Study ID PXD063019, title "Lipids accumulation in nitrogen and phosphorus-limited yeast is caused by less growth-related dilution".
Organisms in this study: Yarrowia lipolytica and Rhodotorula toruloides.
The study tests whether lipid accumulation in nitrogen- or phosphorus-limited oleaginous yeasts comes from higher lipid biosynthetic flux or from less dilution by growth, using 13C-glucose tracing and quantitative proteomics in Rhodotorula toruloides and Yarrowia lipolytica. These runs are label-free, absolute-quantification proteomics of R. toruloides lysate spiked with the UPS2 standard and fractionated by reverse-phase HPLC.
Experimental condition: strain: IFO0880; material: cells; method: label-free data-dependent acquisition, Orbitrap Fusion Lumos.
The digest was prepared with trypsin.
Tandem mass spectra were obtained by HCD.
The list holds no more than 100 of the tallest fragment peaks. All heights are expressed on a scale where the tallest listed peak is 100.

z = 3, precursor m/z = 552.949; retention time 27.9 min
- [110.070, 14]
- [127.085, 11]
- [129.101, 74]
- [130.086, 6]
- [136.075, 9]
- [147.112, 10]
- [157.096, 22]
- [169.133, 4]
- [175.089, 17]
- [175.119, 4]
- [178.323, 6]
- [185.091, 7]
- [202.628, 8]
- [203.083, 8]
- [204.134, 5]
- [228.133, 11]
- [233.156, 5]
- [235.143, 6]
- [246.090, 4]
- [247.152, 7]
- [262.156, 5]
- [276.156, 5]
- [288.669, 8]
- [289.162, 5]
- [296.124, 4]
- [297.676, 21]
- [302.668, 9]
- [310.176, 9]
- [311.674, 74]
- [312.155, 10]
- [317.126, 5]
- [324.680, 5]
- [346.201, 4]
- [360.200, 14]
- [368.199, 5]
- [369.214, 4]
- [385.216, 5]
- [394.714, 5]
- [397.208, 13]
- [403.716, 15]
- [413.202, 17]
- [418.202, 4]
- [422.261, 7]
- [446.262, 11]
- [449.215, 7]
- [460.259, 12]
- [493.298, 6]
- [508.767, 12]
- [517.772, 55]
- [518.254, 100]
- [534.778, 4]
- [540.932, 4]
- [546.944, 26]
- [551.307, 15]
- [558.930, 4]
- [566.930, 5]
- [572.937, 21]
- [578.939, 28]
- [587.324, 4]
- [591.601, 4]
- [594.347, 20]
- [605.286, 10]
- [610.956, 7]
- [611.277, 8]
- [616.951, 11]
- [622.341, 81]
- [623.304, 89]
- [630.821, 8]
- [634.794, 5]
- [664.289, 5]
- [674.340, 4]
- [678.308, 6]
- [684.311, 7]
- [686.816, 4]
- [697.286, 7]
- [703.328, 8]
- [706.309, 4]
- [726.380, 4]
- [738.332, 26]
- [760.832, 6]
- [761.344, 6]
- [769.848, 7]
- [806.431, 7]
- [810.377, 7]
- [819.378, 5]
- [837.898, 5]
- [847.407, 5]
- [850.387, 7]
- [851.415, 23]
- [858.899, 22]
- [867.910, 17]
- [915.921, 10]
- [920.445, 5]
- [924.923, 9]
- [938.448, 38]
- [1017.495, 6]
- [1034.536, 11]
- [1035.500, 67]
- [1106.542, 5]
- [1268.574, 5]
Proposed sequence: RKHEAPSLDPESYK (0.99)
Mods: none
Chemical formula: C72H113N21O24
Theoretical neutral mass: 1655.8267 Da
Matched intensity: 68%
Bonds covered: 11 of 13
Measured neutral mass: 1655.825 Da
Explained peaks: {"147.112": "y1", "310.176": "y2", "397.208": "y3", "623.304": "y5", "312.155": "y5++", "738.332": "y6", "851.415": "y7", "938.448": "y8", "1035.500": "y9", "518.254": "y9++", "1106.542": "y10", "686.816": "y12++", "422.261": "b3", "551.307": "b4", "276.156": "b4++", "622.341": "b5", "311.674": "b5++", "360.200": "b6++", "806.431": "b7", "403.716": "b7++", "460.259": "b8++", "1034.536": "b9", "517.772": "b9++", "630.821": "b11++", "674.340": "b12++", "129.101": "y1-H2O", "130.086": "y1-NH3", "605.286": "y5-H2O", "920.445": "y8-H2O", "678.308": "y12-NH3++", "202.628": "b3-H2O++", "302.668": "b5-H2O++", "394.714": "b7-H2O++", "508.767": "b9-H2O++", "594.347": "a5", "546.944": "precursor-H2O+++", "157.096": "internal PS-CO", "185.091": "internal PS", "369.214": "internal APSL", "413.202": "internal PSLD", "110.070": "immonium H", "136.075": "immonium Y"}